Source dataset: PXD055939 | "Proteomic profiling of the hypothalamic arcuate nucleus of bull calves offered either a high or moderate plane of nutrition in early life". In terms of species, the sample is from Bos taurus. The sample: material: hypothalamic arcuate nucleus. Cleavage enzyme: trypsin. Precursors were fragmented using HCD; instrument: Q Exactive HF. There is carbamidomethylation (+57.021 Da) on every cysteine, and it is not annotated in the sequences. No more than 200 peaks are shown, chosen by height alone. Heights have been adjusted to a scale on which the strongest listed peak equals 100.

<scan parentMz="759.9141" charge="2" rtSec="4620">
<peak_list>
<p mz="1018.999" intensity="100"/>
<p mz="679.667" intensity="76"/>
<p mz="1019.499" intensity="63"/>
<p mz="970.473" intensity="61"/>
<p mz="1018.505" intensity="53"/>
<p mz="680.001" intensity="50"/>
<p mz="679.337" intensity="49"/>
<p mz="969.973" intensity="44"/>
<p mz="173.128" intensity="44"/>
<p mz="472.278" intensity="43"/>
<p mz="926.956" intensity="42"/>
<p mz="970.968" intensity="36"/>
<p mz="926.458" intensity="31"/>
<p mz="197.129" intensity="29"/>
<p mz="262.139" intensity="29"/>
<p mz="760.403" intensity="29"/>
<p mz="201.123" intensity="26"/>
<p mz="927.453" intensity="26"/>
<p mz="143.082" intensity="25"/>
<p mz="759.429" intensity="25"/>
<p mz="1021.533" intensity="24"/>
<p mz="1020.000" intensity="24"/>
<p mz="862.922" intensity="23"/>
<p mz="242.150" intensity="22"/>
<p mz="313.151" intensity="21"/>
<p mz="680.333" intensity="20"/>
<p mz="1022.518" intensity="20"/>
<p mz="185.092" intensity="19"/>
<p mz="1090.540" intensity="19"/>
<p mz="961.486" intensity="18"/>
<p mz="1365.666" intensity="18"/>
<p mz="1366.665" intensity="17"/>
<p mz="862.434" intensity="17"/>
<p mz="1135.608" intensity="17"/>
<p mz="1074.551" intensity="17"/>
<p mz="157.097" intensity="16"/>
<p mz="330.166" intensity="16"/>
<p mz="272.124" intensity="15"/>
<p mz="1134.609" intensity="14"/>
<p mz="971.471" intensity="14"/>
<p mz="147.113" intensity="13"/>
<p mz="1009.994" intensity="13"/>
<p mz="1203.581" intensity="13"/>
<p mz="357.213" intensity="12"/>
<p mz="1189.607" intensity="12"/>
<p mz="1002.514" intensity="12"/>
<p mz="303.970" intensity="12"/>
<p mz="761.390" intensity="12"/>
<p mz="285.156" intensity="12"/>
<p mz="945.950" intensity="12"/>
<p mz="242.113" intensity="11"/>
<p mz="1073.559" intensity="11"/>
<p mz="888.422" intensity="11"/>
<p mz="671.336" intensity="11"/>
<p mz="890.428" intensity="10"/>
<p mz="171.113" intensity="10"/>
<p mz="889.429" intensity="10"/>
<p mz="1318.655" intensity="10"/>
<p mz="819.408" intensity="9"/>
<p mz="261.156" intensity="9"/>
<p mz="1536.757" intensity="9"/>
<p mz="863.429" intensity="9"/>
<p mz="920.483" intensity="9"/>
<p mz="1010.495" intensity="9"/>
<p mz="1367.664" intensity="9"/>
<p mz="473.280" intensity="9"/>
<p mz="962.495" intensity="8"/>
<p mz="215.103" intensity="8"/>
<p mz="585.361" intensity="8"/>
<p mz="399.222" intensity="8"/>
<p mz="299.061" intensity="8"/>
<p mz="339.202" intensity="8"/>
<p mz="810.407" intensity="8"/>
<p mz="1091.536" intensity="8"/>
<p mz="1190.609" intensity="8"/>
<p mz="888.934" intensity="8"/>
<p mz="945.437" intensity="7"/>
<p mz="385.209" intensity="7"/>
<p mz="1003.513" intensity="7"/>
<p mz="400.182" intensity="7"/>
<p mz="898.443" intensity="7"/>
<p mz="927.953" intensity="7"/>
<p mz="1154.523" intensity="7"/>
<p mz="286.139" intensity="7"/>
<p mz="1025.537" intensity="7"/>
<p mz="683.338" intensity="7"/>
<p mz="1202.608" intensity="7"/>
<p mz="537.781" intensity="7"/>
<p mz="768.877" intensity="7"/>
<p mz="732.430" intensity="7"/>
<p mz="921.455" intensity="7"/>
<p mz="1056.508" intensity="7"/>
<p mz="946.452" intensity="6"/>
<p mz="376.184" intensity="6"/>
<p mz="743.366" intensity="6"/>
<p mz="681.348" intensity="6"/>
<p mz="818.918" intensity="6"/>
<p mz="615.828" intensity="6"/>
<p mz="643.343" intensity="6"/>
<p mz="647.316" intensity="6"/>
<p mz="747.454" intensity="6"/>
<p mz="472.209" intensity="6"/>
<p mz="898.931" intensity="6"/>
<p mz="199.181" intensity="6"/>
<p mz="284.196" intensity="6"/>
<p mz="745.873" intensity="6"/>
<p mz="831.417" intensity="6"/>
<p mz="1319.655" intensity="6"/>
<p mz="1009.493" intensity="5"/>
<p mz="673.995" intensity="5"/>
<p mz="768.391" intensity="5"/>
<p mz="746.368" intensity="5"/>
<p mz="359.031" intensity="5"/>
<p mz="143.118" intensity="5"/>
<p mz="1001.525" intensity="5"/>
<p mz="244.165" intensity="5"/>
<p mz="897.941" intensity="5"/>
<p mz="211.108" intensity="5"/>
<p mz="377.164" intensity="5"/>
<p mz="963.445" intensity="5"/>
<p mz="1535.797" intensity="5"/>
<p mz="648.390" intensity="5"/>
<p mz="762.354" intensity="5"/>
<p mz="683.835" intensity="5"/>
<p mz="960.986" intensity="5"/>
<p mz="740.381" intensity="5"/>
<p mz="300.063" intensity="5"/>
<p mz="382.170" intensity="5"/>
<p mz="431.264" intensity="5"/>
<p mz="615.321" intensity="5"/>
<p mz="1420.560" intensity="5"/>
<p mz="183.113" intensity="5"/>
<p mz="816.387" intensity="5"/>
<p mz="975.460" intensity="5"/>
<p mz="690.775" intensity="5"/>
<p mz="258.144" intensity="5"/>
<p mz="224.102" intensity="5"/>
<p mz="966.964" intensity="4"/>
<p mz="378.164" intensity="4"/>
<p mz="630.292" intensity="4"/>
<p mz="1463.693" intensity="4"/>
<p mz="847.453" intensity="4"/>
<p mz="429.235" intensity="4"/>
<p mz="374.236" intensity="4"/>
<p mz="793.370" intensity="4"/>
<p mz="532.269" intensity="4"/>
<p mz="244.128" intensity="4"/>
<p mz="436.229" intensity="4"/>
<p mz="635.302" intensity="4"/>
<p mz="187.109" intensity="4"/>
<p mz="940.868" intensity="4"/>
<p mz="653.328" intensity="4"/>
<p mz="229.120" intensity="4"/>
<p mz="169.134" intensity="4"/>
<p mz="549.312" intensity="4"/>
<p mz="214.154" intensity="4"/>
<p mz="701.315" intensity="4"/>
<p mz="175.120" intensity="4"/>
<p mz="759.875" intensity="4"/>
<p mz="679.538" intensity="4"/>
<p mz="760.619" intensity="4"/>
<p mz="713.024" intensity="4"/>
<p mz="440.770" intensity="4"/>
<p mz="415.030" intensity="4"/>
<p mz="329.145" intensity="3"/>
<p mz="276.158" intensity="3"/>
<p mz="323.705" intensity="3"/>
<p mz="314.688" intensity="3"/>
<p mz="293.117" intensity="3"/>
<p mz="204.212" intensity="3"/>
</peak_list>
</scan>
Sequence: VDGLLTCSSVLINK (prob. 90%)
Elemental formula: C65H115N17O22S | Precursor error: +0.9 ppm | Protein: N(G),N(G)-dimethylarginine dimethylaminohydrolase 1 (DDAH1, P56965) | Residues: 268-281 | Neutral mass: 1517.814 Da | Residues the ladder does not order: V1-D2, C7-L11
Ion assignments:
147.113,y1
261.156,y2
374.236,y3
920.483,y8
1021.533,y9
1134.609,y10
215.103,b2
272.124,b3
385.209,b4
357.213,y3-NH3
187.109,a2
244.128,a3
1135.608,y10+i
Another precursor seems to contribute: SIEVENDFLPVEK (2+), giving b2 201.123, b3 330.166, b4 429.235, y4 472.278, y5 585.361, y6 732.430, y7 847.453, y9 1090.540, y10 1189.607, y11 1318.655